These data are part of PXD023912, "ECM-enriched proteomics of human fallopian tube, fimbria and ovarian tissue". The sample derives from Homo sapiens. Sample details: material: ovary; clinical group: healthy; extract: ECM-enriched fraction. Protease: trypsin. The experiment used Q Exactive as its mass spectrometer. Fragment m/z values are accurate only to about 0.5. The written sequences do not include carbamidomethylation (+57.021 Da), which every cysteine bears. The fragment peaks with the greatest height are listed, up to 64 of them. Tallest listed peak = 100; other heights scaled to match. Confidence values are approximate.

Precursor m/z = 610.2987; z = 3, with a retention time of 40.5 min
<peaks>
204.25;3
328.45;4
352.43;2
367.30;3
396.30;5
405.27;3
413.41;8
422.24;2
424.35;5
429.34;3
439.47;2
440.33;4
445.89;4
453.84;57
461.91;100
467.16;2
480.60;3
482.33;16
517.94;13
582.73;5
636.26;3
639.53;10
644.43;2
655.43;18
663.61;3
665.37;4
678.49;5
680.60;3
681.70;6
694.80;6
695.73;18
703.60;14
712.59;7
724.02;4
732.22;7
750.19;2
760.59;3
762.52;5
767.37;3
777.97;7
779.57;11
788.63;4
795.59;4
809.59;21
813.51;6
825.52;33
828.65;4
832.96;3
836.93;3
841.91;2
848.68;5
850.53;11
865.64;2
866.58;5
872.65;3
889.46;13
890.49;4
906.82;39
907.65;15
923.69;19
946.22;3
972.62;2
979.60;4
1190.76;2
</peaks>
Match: VGPP[Oxidation]GPSGNAGPP[Oxidation]GP[Oxidation]P[Oxidation]GPAGK
Reliability: low
Other possibilities: VGPP[Oxidation]GPSGNAGPP[Oxidation]GPP[Oxidation]GP[Oxidation]AGK, very low
The doubt is over which residue is modified.
Precursor neutral mass: 1827.874 Da
Ion assignments (first sequence): 204.25 = y2, 367.30 = b4, 424.35 = b5, 429.34 = y5, 461.91 = y10^2, 644.43 = b15^2, 655.43 = y7, 665.37 = b8, 703.60 = y16^2, 712.59 = y8, 732.22 = y17^2, 762.52 = b9-NH3, 777.97 = b18^2, 779.57 = b9, 788.63 = y18^2, 813.51 = b19^2, 825.52 = y9, 850.53 = b10, 865.64 = y20^2, 889.46 = b11-H2O, 890.49 = b11-H2O isotope, 979.60 = y11